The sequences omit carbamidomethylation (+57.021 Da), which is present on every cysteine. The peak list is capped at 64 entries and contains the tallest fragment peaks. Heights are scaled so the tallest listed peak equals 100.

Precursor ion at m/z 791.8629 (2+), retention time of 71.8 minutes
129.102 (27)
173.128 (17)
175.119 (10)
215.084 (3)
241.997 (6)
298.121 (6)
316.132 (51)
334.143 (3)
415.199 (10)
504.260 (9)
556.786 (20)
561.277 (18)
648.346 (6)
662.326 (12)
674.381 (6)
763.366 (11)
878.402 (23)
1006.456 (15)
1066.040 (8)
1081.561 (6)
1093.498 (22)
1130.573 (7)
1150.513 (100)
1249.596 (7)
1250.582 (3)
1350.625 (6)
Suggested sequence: MTTVGSQDTTGPMTR
Confidence: almost certain
Other possibilities: none
Formula: C62H107N19O25S2
Calculated monoisotopic mass: 1581.7127 Da
Explained intensity: 73%
Backbone bonds with an ion: 11 of 14
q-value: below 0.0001
Neutral mass: 1581.711 Da
Identified fragments:
| m/z | ion |
|---|---|
| 175.119 | y1 |
| 215.084 | b2-H2O |
| 316.132 | b3-H2O |
| 334.143 | b3 |
| 415.199 | b4-H2O |
| 504.260 | y4 |
| 561.277 | y5 |
| 662.326 | y6 |
| 763.366 | y7 |
| 878.402 | y8 |
| 1006.456 | y9 |
| 1093.498 | y10 |
| 1150.513 | y11 |
| 1249.596 | y12 |
| 1350.625 | y13 |

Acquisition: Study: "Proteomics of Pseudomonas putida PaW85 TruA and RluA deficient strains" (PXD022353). Sample organism: Pseudomonas putida KT2440. The sample: strain: PaW85 (KT2440 isogenic); material: whole cells; genotype: truA deletion; medium: M9 glucose + casamino acids; time: mid-log phase. The peptides result from digestion with trypsin. Data were collected on LTQ Orbitrap XL.